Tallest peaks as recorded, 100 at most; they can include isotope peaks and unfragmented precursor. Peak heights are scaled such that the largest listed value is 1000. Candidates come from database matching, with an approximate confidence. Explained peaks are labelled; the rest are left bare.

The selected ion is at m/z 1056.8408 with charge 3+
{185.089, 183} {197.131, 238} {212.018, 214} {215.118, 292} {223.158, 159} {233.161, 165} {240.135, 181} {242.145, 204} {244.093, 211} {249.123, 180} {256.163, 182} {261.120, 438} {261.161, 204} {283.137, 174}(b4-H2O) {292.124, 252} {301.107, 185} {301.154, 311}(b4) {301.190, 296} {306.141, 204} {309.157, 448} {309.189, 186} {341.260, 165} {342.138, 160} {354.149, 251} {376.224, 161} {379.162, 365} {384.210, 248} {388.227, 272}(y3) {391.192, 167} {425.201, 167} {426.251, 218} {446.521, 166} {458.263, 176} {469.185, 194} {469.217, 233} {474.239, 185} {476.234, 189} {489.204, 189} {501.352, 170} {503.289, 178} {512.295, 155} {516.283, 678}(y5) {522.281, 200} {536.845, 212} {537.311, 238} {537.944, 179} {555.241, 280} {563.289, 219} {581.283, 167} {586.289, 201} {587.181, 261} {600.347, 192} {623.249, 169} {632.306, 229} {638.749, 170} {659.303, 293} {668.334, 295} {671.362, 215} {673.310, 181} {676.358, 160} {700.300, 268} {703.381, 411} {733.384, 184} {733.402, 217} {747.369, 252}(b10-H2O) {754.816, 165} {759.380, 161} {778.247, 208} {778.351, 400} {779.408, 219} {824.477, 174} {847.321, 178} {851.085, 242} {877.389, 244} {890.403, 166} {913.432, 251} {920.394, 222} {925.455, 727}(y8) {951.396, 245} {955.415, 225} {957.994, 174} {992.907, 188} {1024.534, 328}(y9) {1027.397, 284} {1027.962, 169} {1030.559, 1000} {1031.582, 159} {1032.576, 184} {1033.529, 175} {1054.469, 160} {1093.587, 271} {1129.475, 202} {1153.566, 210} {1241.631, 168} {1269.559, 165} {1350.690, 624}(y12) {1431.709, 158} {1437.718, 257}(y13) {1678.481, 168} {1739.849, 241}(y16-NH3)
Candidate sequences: {"AAASPAPAAGPGQMSFTFASPTQVFFDGANVR": "low"}
Neutral mass: 3167.501 Da

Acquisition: Sample from Rattus norvegicus. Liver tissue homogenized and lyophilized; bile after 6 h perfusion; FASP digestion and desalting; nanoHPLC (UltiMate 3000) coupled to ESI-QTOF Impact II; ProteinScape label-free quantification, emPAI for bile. The digest was prepared with trypsin. The mass spectrometer used for acquisition was impact II.